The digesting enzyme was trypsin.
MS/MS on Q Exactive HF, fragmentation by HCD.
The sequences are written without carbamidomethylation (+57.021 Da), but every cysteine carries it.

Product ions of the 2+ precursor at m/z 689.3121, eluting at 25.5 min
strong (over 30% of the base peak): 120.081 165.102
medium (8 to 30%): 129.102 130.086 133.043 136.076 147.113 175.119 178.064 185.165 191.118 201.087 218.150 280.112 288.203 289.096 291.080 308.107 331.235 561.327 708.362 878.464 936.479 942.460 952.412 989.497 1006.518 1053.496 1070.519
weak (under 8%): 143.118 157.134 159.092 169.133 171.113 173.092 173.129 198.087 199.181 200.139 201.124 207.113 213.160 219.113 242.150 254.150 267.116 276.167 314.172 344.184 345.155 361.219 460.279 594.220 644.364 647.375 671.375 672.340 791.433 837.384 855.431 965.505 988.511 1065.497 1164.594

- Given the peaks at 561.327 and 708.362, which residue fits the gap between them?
  The spacing comes out at 147.035. That corresponds to methionine (M) with oxidation, residue mass 147.035.

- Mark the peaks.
  120.081,immonium F
129.102,y1-H2O
130.086,y1-NH3
133.043,immonium C(cam)
147.113,y1
200.139,y2-H2O
201.124,y2-NH3
218.150,y2
280.112,a2
308.107,b2
314.172,int. ELA
331.235,y3
344.184,int. TEL
460.279,y4
561.327,y5
644.364,y6-CH4SO
708.362,y6
791.433,y7-CH4SO
855.431,y7
878.464,y8-CH4SO
942.460,y8
1006.518,y9-CH4SO
1053.496,y9-NH3
1070.519,y9

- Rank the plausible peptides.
  FCQSFM(ox)TELAK, probability 99%

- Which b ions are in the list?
  b2.